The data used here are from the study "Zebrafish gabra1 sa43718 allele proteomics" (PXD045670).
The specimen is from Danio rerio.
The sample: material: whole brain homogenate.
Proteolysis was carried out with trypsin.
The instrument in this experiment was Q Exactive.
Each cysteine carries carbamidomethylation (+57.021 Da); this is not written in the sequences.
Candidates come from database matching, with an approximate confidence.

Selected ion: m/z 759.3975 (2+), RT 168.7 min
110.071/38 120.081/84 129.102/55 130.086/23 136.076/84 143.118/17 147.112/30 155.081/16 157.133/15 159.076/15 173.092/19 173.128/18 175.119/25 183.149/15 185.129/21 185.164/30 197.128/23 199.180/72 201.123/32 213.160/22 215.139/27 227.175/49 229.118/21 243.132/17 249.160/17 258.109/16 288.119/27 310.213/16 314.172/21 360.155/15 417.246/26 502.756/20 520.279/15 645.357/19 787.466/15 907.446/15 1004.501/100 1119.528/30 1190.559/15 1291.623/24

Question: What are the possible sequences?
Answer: LLTADPFDLDAQAK 99%

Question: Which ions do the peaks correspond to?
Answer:
immonium F: 120.081
y1-H2O: 129.102
y1-NH3: 130.086
y1: 147.112
internal TA-H2O: 155.081
internal TA: 173.092
internal LT-H2O: 197.128
a2: 199.180
y2-NH3: 201.123
internal LT: 215.139
b2: 227.175
internal DL: 229.118
internal TAD: 288.119
b3-H2O: 310.213
internal DPF: 360.155
y4: 417.246
y9++: 502.756
y6: 645.357
y8: 907.446
y9: 1004.501
y10: 1119.528
y11: 1190.559
y12: 1291.623

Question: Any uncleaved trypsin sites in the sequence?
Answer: No missed sites.

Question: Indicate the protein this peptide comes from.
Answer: Protein DDI1 homolog 2 (ddi2, Q6TH22), residues 202 to 215.

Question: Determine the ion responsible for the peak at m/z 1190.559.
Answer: m/z: 1190.559 | Ion: y11 | Description: the last 11 residues (ADPFDLDAQAK), charge 1+

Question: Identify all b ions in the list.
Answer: b2.